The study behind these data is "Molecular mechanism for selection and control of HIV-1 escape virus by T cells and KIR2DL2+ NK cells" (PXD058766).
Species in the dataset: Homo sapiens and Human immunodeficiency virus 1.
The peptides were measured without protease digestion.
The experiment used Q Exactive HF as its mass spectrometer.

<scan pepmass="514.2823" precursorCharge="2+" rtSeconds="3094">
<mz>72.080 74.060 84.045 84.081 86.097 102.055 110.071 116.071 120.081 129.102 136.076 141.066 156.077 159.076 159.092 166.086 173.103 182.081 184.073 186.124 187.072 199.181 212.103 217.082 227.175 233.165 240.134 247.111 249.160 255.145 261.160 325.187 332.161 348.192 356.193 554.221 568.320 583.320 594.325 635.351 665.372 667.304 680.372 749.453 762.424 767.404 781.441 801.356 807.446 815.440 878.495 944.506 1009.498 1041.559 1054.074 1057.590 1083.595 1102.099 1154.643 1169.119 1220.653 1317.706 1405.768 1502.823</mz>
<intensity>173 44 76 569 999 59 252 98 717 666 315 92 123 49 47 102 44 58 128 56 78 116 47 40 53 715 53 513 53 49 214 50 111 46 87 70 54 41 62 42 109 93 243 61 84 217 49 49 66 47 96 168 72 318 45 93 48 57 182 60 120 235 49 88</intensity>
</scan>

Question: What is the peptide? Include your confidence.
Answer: {"FISPNITVH": "99%"}

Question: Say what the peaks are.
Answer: {"72.080": "imm V", "74.060": "imm T", "86.097": "imm L/I", "110.071": "imm H", "120.081": "imm F", "156.077": "y(1)", "233.165": "a(2)", "255.145": "y(2)", "261.160": "b(2)", "325.187": "internal PNI", "348.192": "b(3)", "356.193": "y(3)", "583.320": "y(5)", "680.372": "y(6)", "767.404": "y(7)"}

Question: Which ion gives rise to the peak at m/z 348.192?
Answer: m/z 348.192 corresponds to b(3), i.e. the first 3 residues (FIS), charge 1+.